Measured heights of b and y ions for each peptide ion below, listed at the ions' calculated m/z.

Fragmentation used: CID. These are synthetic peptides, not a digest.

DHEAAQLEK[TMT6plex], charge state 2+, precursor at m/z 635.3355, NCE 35
227.090:0.02 b4(2+) | 253.093:0.10 b2 | 262.609:0.01 b5(2+) | 326.638:0.01 b6(2+) | 373.734:0.02 y4(2+) | 376.276:0.39 y1 |
382.136:0.08 b3 | 383.180:0.03 b7(2+) | 409.253:0.03 y5(2+) | 444.771:0.02 y6(2+) | 447.701:0.03 b8(2+) | 453.173:0.10 b4 |
505.318:0.25 y2 | 509.293:0.02 y7(2+) | 524.210:0.15 b5 | 577.822:0.16 y8(2+) | 618.402:1.00 y3 | 652.269:0.10 b6 |
746.461:0.14 y4 | 765.353:0.13 b7 | 817.498:0.16 y5 | 888.535:0.13 y6 | 894.395:0.09 b8 | 1017.578:0.09 y7

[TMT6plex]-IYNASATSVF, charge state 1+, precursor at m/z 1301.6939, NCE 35
506.318:0.15 b2 | 620.361:0.36 b3 | 691.398:0.45 b4 | 778.430:0.57 b5 | 849.467:0.70 b6 | 950.514:0.92 b7 |
1037.547:0.87 b8 | 1136.615:1.00 b9

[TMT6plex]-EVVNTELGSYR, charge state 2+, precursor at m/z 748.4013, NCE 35
298.164:0.01 y5(2+) | 338.182:0.03 y2 | 359.213:0.61 b1 | 362.685:0.04 y6(2+) | 425.214:0.05 y3 | 458.281:0.58 b2 |
470.230:0.01 y8(2+) | 482.236:0.09 y4 | 519.764:0.05 y9(2+) | 557.350:0.41 b3 | 595.320:1.00 y5 | 671.393:0.30 b4 |
724.362:0.22 y6 | 772.440:0.27 b5 | 825.410:0.24 y7 | 901.483:0.88 b6 | 939.453:0.52 y8 | 1014.567:0.44 b7 |
1038.521:0.65 y9 | 1071.588:0.24 b8 | 1137.590:0.60 y10 | 1158.620:0.16 b9 | 1321.684:0.11 b10

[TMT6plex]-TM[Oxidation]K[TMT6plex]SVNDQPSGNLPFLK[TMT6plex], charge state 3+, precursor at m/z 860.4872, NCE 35
331.218:0.04 b1 | 367.244:0.02 y4(2+) | 376.276:0.16 y1 | 480.808:0.01 y6(2+) | 489.360:0.12 y2 | 511.309:0.02 b5(2+) |
568.331:0.02 b6(2+) | 601.361:0.23 y9(2+) | 625.844:0.88 b7(2+) | 636.428:0.05 y3 | 665.390:0.01 y10(2+) | 689.874:0.25 b8(2+) |
733.481:1.00 y4 | 738.400:0.04 b9(2+) | 779.925:0.02 y12(2+) | 781.916:0.04 b10(2+) | 810.427:0.09 b11(2+) | 829.459:0.10 y13(2+) |
835.511:0.25 b3 | 846.565:0.09 y5 | 867.448:0.23 b12(2+) | 922.543:0.01 b4 | 923.990:0.60 b13(2+) | 960.608:0.05 y6 |
1017.629:0.07 y7 | 1021.612:0.03 b5 | 1046.051:0.02 b15(2+) | 1051.604:0.02 y15(2+) | 1102.593:0.05 b16(2+) | 1104.661:0.07 y8 |
1125.122:0.01 y16(2+) | 1135.655:0.02 b6 | 1201.714:0.21 y9 | 1250.682:0.08 b7 | 1329.773:0.15 y10 | 1378.740:0.08 b8 |
1444.800:0.01 y11 | 1558.843:0.01 y12 | 1562.825:0.02 b10

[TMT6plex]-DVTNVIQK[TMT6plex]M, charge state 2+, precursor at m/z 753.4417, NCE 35
345.197:0.52 b1 | 444.266:0.26 b2 | 507.316:0.87 y2 | 545.313:0.20 b3 | 635.375:0.53 y3 | 659.356:0.57 b4 |
678.916:1.00 b8(2+) | 748.459:0.20 y4 | 758.425:0.33 b5 | 847.527:0.23 y5 | 871.509:0.52 b6 | 961.570:0.31 y6 |
999.567:0.32 b7 | 1062.618:0.53 y7 | 1161.686:0.30 y8

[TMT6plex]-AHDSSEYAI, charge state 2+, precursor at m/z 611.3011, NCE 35
364.182:0.01 b5(2+) | 366.202:0.01 y3 | 428.704:0.14 b6(2+) | 510.235:0.50 b7(2+) | 545.754:1.00 b8(2+) | 553.293:0.03 b3 |
582.277:0.01 y5 | 640.325:0.02 b4 | 727.357:0.01 b5 | 856.400:0.08 b6 | 1019.463:0.03 b7 | 1090.500:0.01 b8

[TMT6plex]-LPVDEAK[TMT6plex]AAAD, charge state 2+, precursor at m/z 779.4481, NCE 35
343.254:0.42 b1 | 440.307:0.01 b2 | 539.375:0.05 b3 | 606.374:0.22 b7(2+) | 608.325:0.06 y10(2+) | 641.892:0.19 b8(2+) |
654.402:0.54 b4 | 677.411:0.49 b9(2+) | 704.414:0.18 y5 | 712.929:0.63 b10(2+) | 783.445:0.02 b5 | 854.482:0.06 b6 |
904.494:0.49 y7 | 1019.521:0.07 y8 | 1118.589:0.02 y9 | 1211.740:0.02 b7 | 1215.642:1.00 y10

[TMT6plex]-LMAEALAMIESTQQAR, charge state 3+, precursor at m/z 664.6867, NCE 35
246.156:0.38 y2 | 302.164:0.03 y5(2+) | 343.254:0.05 b1 | 374.215:0.74 y3 | 466.743:0.05 y8(2+) | 474.295:0.08 b2 |
502.273:0.72 y4 | 532.264:0.08 y9(2+) | 567.782:0.18 y10(2+) | 603.321:0.72 y5 | 624.324:0.13 y11(2+) | 674.374:0.05 b4 |
690.353:1.00 y6 | 745.412:0.33 b5 | 819.396:0.92 y7 | 858.496:0.23 b6 | 929.533:0.36 b7 | 932.480:0.31 y8 |
1060.573:0.33 b8 | 1063.520:0.03 y9 | 1173.657:0.10 b9 | 1302.700:0.08 b10

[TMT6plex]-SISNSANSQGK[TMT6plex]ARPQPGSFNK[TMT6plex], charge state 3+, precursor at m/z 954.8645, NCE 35
317.202:0.16 b1 | 376.276:0.11 y1 | 430.286:0.16 b2 | 490.319:0.08 y2 | 517.318:0.08 b3 | 552.306:0.02 y8(2+) |
630.357:0.08 y9(2+) | 631.361:0.17 b4 | 637.387:0.08 y3 | 665.875:0.05 y10(2+) | 718.393:0.11 b5 | 724.419:0.07 y4 |
766.925:0.11 b11(2+) | 781.441:0.04 y5 | 789.430:0.13 b6 | 802.444:0.12 b12(2+) | 844.504:0.10 y11(2+) | 873.015:0.32 y12(2+) |
878.493:0.56 y6 | 880.494:0.60 b13(2+) | 903.473:0.38 b7 | 929.021:0.21 b14(2+) | 937.044:0.70 y13(2+) | 980.560:0.17 y14(2+) |
990.505:0.08 b8 | 993.050:0.30 b15(2+) | 1037.582:0.29 y15(2+) | 1041.576:0.02 b16(2+) | 1070.087:0.04 b17(2+) | 1073.100:0.31 y16(2+) |
1103.605:0.43 y8 | 1113.603:0.06 b18(2+) | 1116.616:0.32 y17(2+) | 1118.564:0.14 b9 | 1173.638:0.37 y18(2+) | 1175.585:0.06 b10 |
1187.137:0.13 b19(2+) | 1217.154:1.00 y19(2+) | 1244.159:0.19 b20(2+) | 1259.706:0.06 y9 | 1273.696:0.37 y20(2+) | 1330.743:0.09 y10 |
1532.843:0.06 b11 | 1603.880:0.06 b12 | 1745.022:0.02 y12 | 1759.982:0.03 b13

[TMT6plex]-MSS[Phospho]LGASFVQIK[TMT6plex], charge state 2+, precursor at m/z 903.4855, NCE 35
361.211:0.07 b1 | 376.276:0.23 y1 | 448.243:0.07 b2 | 489.360:0.13 y2 | 617.418:0.19 y3 | 716.487:0.14 y4 |
728.325:0.01 b4 | 785.347:0.07 b5 | 856.384:0.25 b6 | 863.555:1.00 y5 | 943.416:0.01 b7 | 950.587:0.24 y6 |
1021.624:0.10 y7 | 1078.646:0.28 y8 | 1189.553:0.10 b9 | 1191.730:0.26 y9 | 1317.611:0.07 b10 | 1358.728:0.02 y10 |
1430.695:0.12 b11 | 1445.760:0.03 y11

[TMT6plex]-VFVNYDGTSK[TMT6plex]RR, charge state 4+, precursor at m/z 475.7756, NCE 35
175.119:0.05 y1 | 230.164:0.04 y3(3+) | 259.175:0.01 y4(3+) | 292.857:0.02 y5(3+) | 311.865:1.00 y6(3+) | 329.239:0.12 b1 |
350.207:0.03 y7(3+) | 388.259:0.05 y4(2+) | 404.561:0.15 y8(3+) | 438.782:0.03 y5(2+) | 442.576:0.12 y9(3+) | 467.293:0.45 y6(2+) |
524.807:0.31 y7(2+) | 575.375:0.15 b3 | 575.994:0.14 b11(3+) | 663.360:0.10 y9(2+) | 689.418:0.22 b4 | 967.509:0.13 b6

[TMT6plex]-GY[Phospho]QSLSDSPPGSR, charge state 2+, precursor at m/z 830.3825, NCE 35
416.225:0.06 y4 | 501.746:0.01 y10(2+) | 513.278:0.28 y5 | 530.221:0.02 b2 | 565.775:0.01 y11(2+) | 600.310:1.00 y6 |
658.280:0.03 b3 | 715.337:0.03 y7 | 745.312:0.01 b4 | 802.369:0.06 y8 | 858.396:0.05 b5 | 915.453:0.02 y9 |
945.428:0.01 b6 | 1002.485:0.02 y10 | 1060.455:0.89 b7 | 1130.544:0.13 y11 | 1147.487:0.12 b8 | 1244.540:0.02 b9 |
1485.646:0.02 b12

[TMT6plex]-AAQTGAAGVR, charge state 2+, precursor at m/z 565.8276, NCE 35
175.119:0.33 y1 | 274.187:0.07 y2 | 301.207:0.54 b1 | 316.180:0.02 y7(2+) | 331.209:0.07 y3 | 372.244:0.33 b2 |
380.209:0.04 y8(2+) | 402.246:0.21 y4 | 415.728:0.25 y9(2+) | 473.283:0.14 y5 | 500.303:0.54 b3 | 530.305:0.39 y6 |
601.351:0.23 b4 | 631.352:0.47 y7 | 658.372:0.32 b5 | 729.409:0.56 b6 | 759.411:0.53 y8 | 800.446:0.60 b7 |
830.448:1.00 y9 | 857.468:0.98 b8 | 956.536:0.84 b9